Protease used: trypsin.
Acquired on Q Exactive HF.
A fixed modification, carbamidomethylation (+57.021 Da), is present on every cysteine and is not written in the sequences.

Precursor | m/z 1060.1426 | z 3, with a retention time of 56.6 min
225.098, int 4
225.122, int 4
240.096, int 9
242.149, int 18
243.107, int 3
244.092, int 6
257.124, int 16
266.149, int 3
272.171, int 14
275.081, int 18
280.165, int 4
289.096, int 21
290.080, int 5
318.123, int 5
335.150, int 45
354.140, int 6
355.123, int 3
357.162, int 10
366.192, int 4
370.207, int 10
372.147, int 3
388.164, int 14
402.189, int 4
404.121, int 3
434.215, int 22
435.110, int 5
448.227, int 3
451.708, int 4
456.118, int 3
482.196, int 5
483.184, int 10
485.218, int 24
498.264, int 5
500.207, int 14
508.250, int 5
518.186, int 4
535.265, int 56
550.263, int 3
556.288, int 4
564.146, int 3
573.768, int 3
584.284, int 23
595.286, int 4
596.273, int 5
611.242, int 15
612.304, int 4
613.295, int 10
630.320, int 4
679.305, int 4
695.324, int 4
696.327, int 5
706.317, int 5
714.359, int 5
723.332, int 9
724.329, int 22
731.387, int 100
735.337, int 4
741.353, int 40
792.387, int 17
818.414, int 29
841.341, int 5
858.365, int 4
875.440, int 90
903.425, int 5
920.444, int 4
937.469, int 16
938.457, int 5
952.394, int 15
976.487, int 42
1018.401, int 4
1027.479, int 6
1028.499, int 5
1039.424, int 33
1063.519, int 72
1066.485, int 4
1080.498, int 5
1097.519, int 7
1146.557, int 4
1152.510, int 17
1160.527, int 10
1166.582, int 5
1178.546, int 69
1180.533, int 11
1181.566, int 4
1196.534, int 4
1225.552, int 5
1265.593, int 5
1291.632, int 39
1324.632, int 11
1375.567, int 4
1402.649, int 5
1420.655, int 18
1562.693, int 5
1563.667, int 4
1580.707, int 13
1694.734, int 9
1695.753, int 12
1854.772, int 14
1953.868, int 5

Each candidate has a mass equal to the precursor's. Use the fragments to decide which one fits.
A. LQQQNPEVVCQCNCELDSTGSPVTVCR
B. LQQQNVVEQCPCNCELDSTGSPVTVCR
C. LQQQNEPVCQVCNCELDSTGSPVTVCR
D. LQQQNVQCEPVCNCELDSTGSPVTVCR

LQQQNEPVCQVCNCELDSTGSPVTVCR, labeled C. b and y ions that find a matching peak: 21 for A, 20 for B, 25 for C and 22 for D.

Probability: 0.99
Fragment assignments: 335.150 is y2 | 434.215 is y3 | 535.265 is y4 | 731.387 is y6 | 366.192 is y6²⁺ | 818.414 is y7 | 875.440 is y8 | 976.487 is y9 | 1063.519 is y10 | 1178.546 is y11 | 1291.632 is y12 | 1420.655 is y13 | 1580.707 is y14 | 1694.734 is y15 | 1854.772 is y16 | 1953.868 is y17 | 242.149 is b2 | 370.207 is b3 | 498.264 is b4 | 612.304 is b5 | 741.353 is b6 | 937.469 is b8 | 1097.519 is b9 | 1225.552 is b10 | 1324.632 is b11 | 318.123 is y2-NH3 | 714.359 is y6-NH3 | 1160.527 is y11-H2O | 1402.649 is y13-H2O | 1562.693 is y14-H2O | 1563.667 is y14-NH3 | 225.122 is b2-NH3 | 595.286 is b5-NH3 | 723.332 is b6-H2O | 724.329 is b6-NH3 | 920.444 is b8-NH3 | 243.107 is int(QN) | 244.092 is int(NE) | 257.124 is int(QQ) | 275.081 is int(CN) | 289.096 is int(CQ) | 290.080 is int(CE) | 388.164 is int(VCQ) | 404.121 is int(NCE) | 435.110 is int(CNC) | 485.218 is int(PVCQ) | 500.207 is int(QQNE) | 584.284 is int(PVCQV)